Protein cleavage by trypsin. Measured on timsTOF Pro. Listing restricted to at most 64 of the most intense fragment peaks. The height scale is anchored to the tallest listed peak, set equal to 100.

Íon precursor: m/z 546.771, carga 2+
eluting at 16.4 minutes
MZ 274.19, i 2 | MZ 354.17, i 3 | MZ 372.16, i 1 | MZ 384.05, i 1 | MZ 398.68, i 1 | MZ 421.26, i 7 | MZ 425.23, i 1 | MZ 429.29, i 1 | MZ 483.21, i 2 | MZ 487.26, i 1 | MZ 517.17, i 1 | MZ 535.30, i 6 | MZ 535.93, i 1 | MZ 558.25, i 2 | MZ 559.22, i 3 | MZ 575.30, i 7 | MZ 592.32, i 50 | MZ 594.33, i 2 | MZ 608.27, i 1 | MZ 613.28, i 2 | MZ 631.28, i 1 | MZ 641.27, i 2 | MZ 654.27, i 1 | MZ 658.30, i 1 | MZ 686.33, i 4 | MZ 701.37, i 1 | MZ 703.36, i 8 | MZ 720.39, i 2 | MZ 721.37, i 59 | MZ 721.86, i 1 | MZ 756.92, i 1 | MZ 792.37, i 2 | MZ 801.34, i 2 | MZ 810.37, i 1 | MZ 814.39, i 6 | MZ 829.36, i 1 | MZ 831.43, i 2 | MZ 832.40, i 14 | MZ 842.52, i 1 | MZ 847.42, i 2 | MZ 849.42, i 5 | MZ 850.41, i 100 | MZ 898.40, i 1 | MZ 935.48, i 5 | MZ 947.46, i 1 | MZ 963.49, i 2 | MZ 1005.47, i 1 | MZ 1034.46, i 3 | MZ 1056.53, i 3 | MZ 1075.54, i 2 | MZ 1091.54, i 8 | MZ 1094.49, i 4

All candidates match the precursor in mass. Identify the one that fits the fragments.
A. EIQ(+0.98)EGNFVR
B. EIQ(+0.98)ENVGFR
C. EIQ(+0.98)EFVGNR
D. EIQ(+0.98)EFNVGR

Final answer: A, EIQ(+0.98)EGNFVR. Matched b and y ion counts: 8 for A, 4 for B, 4 for C and 4 for D.

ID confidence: firm, 98%
Ions assigned:
* 274.19 = y2
* 354.17 = b3-H2O
* 421.26 = y3
* 483.21 = b4-H2O
* 535.30 = y4
* 558.25 = b5
* 575.30 = y5-NH3
* 592.32 = y5
* 654.27 = b6-H2O
* 703.36 = y6-H2O
* 721.37 = y6
* 801.34 = b7-H2O
* 832.40 = y7-H2O
* 850.41 = y7
* 963.49 = y8